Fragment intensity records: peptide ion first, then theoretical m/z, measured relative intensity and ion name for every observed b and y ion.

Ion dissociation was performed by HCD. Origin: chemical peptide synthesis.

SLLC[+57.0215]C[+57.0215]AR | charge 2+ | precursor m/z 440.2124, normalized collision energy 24
175.119: 3 <y1>;
201.123: 44 <b2>;
246.156: 2 <y2>;
283.612: 2 <y4 2+>;
314.207: 6 <b3>;
340.154: 35 <y5 2+>;
396.696: 4 <y6 2+>;
406.187: 16 <y3>;
566.217: 69 <y4>;
679.301: 100 <y5>

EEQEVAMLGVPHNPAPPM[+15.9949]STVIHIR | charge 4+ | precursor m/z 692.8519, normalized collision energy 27
175.119: 3 <y1>;
259.092: 7 <b2>;
269.677: 1 <y4 2+>;
288.203: 2 <y2>;
387.151: 6 <b3>;
413.251: 2 <y7 2+>;
425.262: 4 <y3>;
516.194: 7 <b4>;
529.280: 2 <y14 3+>;
535.295: 4 <y9 2+>;
538.346: 11 <y4>;
561.631: 17 <y15 3+>;
583.821: 100 <y10 2+>;
594.654: 7 <y16 3+>;
613.661: 16 <y17 3+>;
615.262: 5 <b5>;
619.340: 3 <y11 2+>;
637.414: 6 <y5>;
651.356: 18 <y18 3+>;
667.866: 7 <y12 2+>;
686.299: 3 <b6>;
695.036: 15 <y19 3+>;
718.715: 24 <y20 3+>;
724.888: 4 <y13 2+>;
738.462: 3 <y6>;
751.738: 7 <y21 3+>;
793.417: 2 <y14 2+>;
794.752: 2 <y22 3+>;
801.883: 2 <b15 2+>;
817.340: 2 <b7>;
825.494: 8 <y7>;
837.438: 2 <y23 3+>;
841.943: 29 <y15 2+>;
891.478: 2 <y16 2+>;
919.988: 14 <y17 2+>;
930.424: 1 <b8>;
972.530: 2 <y8>;
976.530: 7 <y18 2+>;
987.445: 2 <b9>;
1042.051: 3 <y19 2+>;
1069.582: 10 <y9>;
1077.569: 3 <y20 2+>;
1166.635: 10 <y10>;
1334.725: 3 <y12>

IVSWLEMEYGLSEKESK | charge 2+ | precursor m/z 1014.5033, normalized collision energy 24
147.113: 6 <y1>;
213.160: 8 <b2>;
234.145: 22 <y2>;
363.187: 8 <y3>;
486.271: 9 <b4>;
491.282: 8 <y4>;
599.355: 7 <b5>;
707.357: 25 <y6>;
728.398: 10 <b6>;
864.911: 22 <y14 2+>;
877.463: 40 <y8>;
908.427: 100 <y15 2+>;
957.961: 9 <y16 2+>;
1040.526: 37 <y9>;
1169.568: 24 <y10>;
1300.609: 33 <y11>;
1429.651: 36 <y12>